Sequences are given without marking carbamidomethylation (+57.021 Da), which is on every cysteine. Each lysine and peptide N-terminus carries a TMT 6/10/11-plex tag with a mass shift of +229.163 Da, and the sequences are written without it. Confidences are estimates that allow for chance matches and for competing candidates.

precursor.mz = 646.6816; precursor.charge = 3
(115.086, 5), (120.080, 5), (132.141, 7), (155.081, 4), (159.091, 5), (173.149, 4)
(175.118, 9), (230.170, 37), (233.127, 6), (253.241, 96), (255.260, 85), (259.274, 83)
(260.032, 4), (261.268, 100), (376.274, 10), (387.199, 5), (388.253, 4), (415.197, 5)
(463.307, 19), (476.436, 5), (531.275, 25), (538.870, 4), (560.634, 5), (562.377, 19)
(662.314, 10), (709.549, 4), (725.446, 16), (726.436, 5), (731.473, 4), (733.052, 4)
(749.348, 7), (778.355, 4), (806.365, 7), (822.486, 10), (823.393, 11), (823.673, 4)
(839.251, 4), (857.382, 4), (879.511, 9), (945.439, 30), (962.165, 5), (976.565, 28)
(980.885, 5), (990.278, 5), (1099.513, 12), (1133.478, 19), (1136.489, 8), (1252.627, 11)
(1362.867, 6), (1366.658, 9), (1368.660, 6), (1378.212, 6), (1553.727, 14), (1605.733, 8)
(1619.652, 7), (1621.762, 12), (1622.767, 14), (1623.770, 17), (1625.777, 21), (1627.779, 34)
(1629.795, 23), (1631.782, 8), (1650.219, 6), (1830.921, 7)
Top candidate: WDMSGRPGPYVSK
ID confidence: 0.99
Elemental formula: C82[13C]8H138N20[15N]2O23S
Monoisotopic mass: 1937.0235 Da
Precursor mass error: -0.3 ppm
Matched intensity: 26%
Bonds covered: 11 of 12
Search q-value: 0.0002
Source protein: Uncharacterized protein (MGAL_10B021404, A0A8B6H4Z9)
Precursor neutral mass: 1937.023 Da
Marked peaks:
imm. W	159.091
intact tag	230.170
y1	376.274
a1	388.253
PGPY internal	415.197
y2	463.307
b2	531.275
y3	562.377
b3	662.314
y4	725.446
b4	749.348
b5	806.365
y5	822.486
y6	879.511
b6-NH3	945.439
y7	976.565
b8-NH3	1099.513

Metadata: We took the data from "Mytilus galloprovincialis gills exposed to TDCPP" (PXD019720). The sample under study is from Mytilus galloprovincialis. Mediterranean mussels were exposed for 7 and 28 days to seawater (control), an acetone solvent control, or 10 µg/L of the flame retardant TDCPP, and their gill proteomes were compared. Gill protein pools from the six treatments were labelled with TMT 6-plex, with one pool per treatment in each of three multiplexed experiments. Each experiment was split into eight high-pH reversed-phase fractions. Recorded for this sample: run type: fraction series; material: gills; mixed conditions: control, solvent control (acetone) and TDCPP 10 µg/L at 7 and 28 days; extract: high pH reversed-phase peptide fraction; fraction: fraction 7. The digest was prepared with trypsin. Spectra were acquired on LTQ Orbitrap Elite.